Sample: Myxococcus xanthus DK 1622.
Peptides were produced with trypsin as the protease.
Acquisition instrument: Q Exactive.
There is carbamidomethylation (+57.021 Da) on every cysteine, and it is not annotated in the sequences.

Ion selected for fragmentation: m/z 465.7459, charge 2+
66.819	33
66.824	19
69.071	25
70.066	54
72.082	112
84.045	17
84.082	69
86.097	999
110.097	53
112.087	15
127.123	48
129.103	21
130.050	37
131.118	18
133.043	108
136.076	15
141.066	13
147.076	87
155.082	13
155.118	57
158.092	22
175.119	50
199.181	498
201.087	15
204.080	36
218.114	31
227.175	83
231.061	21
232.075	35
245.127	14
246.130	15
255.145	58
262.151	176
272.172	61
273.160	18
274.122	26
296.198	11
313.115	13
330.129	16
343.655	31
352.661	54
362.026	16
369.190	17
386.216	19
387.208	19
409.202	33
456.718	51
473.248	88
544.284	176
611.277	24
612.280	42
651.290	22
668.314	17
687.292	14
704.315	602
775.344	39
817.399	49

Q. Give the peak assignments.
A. {"immonium P": 70.066, "immonium L/I": 86.097, "immonium R-17": 112.087, "immonium C(cam)": 133.043, "y1-17": 158.092, "y1": 175.119, "a2": 199.181, "CA-28 internal": 204.080, "b2": 227.175, "CA internal": 232.075, "y2-17": 255.145, "y2": 272.172, "IC internal": 274.122, "y6-18^2": 343.655, "y6^2": 352.661, "y3": 386.216, "b3": 387.208, "y7^2": 409.202, "y4": 473.248, "y5": 544.284, "y6-17": 687.292, "y6": 704.315, "y7": 817.399}

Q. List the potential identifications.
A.
  IICASNPR 99%

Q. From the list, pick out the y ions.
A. y1, y2, y3, y4, y5, y6 and y7.

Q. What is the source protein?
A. Large ribosomal subunit protein bL36 (rpmJ, Q1D752), residues 25 to 32.

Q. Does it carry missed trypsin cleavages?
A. Count: 0.